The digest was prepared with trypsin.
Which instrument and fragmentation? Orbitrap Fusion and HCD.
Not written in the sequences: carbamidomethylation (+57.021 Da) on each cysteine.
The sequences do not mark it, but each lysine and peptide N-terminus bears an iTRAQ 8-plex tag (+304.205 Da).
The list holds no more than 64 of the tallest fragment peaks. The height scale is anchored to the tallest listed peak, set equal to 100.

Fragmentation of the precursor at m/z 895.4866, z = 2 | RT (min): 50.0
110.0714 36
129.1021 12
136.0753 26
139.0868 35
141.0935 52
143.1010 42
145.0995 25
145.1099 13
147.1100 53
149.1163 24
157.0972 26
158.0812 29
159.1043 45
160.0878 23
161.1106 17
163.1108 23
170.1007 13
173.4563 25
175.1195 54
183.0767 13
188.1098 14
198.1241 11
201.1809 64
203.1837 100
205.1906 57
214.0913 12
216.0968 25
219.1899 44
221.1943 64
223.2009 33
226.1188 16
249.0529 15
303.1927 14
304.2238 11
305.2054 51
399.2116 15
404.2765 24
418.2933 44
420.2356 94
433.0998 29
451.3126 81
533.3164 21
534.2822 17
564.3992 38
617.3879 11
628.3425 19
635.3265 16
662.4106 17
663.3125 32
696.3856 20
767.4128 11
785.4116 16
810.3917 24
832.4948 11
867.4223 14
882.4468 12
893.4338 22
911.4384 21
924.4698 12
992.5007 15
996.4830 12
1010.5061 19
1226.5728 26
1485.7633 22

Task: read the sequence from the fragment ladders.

In neutral form, the 2+ precursor at m/z 895.4866 has a mass of 1788.959 Da.

Beginning at a proton (1.007), read the b ions from the N-terminus:
b1 420.2356: +419.2283 = possibly D, after taking off the terminal +304.21
b2 534.2822: +114.0466 = N
b3 663.3125: +129.0303 = E
b4 810.3917: +147.0792 = F
b5 911.4384: +101.0467 = T
b6 1010.5061: +99.0677 = V
b8 1226.5728: +216.0667 = possibly D + T, or E + S (order not shown)
Step from the last b ion to MH+ less water: 545.38 = possibly K(+304.21) + L/I (order not shown)

Reading, N- to C-terminus: <419.2283>NEFTV<216.0667><545.38> (unresolved stretches are given as masses).

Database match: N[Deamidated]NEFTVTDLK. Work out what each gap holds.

The gap of 419.2283 is [iTRAQ8plex]-N[Deamidated], calculated 419.232.
The gap of 216.0667 is TD, calculated 216.075.
The gap of 545.38 is LK[iTRAQ8plex], calculated 545.384.
Peptide mass: 1788.972 Da (calculated).

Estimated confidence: 98%
Fragment assignments:
- y1+ +K, 451.3126
- y2+ +L, 564.3992
- b1+ +N[Deamidated], 420.2356
- b2+ +N, 534.2822
- b3+ +E, 663.3125
- b4+ +F, 810.3917
- b5+ +T, 911.4384
- b6+ +V, 1010.5061
- b8+ +TD, 1226.5728
- y3-NH3+, 662.4106
- b5-H2O+, 893.4338
- b6-H2O+, 992.5007
- a3+, 635.3265